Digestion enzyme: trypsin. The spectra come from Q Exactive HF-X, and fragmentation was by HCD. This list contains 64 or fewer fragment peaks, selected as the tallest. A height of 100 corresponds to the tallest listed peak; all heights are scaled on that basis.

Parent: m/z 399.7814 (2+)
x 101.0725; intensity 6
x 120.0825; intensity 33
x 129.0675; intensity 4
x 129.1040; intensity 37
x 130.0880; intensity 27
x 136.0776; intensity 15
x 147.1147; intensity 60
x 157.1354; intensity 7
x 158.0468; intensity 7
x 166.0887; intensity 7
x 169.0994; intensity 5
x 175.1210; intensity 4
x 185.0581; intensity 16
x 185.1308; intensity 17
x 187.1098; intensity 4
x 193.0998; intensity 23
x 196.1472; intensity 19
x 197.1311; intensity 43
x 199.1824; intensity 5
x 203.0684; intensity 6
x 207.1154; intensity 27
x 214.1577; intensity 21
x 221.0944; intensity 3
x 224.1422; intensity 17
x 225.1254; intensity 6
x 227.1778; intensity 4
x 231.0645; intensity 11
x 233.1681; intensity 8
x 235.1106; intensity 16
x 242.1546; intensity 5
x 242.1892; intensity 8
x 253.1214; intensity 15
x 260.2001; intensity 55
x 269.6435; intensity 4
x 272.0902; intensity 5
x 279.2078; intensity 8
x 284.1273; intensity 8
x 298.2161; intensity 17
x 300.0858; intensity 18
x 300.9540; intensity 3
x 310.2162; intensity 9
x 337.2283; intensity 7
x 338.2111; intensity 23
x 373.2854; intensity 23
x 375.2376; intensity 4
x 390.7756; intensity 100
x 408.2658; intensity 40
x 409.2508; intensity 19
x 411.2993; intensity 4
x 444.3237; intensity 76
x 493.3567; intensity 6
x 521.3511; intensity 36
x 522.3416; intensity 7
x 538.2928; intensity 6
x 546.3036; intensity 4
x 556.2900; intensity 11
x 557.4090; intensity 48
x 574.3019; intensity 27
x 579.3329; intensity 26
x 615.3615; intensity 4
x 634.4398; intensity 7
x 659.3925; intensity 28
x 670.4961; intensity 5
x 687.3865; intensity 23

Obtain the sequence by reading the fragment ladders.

A neutral mass of 797.548 Da follows from the precursor at m/z 399.7814 with charge 2+.

Starting from water plus a proton (19.018), the y series reads from the C-terminus:
y1 147.1147: +128.0969 = K
y2 260.2001: +113.0854 = L/I
y3 373.2854: +113.0853 = L/I
y4 444.3237: +71.0383 = A
y5 557.4090: +113.0853 = L/I
y6 670.4961: +113.0871 = L/I
Gap between the last y ion and the whole peptide (MH+): 128.06 = Q

The matched peptide reads QLIAILK and has a calculated mass of 797.537 Da. Telling L from I takes more than these masses.

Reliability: confident
Peaks accounted for:
* 390.7756 = precursor-H2O++
* 444.3237 = y4+
* 147.1147 = y1+
* 260.2001 = y2+
* 557.4090 = y5+
* 408.2658 = b4-H2O+
* 129.1040 = y1-H2O+
* 521.3511 = b5-H2O+
* 130.0880 = y1-NH3+
* 338.2111 = b3-NH3+
* 373.2854 = y3+
* 214.1577 = a2+
* 409.2508 = b4-NH3+
* 185.1308 = internal-IA
* 298.2161 = internal-LIA
* 224.1422 = b2-H2O+
* 242.1892 = y2-H2O+
* 279.2078 = y5++
* 634.4398 = b6-H2O+
* 157.1354 = internal-IA-CO
* 337.2283 = b3-H2O+
* 225.1254 = b2-NH3+
* 101.0725 = a1+
* 242.1546 = b2+
* 670.4961 = y6+
* 199.1824 = internal-LI-CO
* 411.2993 = internal-LIAI
* 227.1778 = internal-LI